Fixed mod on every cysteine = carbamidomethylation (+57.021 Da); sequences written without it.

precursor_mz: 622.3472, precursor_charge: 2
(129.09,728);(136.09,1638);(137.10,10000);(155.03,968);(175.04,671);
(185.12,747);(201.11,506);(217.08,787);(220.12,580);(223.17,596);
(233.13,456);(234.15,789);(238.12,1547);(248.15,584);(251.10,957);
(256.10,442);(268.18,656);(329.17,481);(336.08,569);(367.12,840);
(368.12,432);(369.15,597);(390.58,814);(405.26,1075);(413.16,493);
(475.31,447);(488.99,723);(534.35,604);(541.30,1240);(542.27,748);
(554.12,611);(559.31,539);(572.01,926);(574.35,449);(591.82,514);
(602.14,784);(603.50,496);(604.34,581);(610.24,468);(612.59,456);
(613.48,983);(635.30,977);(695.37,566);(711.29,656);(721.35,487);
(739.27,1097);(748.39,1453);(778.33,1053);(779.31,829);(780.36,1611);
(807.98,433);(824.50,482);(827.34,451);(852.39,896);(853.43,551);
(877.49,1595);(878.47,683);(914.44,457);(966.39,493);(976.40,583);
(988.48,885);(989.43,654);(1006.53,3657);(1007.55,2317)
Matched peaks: y_1 at 155.03, y_2 at 268.18, y_3 at 405.26, y_4 at 534.35, y_5 at 635.30, y_6 at 748.39, y_7 at 877.49, y_8 at 1006.53, y_9²⁺ at 572.01, b_2 at 238.12, b_3 at 367.12, b_8 at 976.40, y_1-H2O at 137.10, y_2-NH3 at 251.10, y_8-H2O at 988.48, b_2-H2O at 220.12, prec-H2O²⁺ at 613.48, y_7 iso1 at 878.47, y_8 iso1 at 1007.55
Best match: TK(+8.01)EELTEHIK(+8.01) (confidence 0.99)
Modifications: a heavy SILAC label on K2 and a heavy SILAC label on K10
Elemental formula: C41[13C]12H90N10[15N]4O19
Calculated monoisotopic mass: 1242.6791 Da
Precursor mass error: +0.6 ppm
Matched intensity: 51%
Backbone bonds with an ion: 9 of 9
Observed mass: 1242.680 Da

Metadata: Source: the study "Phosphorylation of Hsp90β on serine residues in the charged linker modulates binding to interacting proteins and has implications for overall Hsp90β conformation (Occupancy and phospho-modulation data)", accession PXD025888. Sample organism: Homo sapiens. The spectra were recorded on Orbitrap Fusion. Low-resolution MS/MS; allow 0.5 m/z on fragment masses.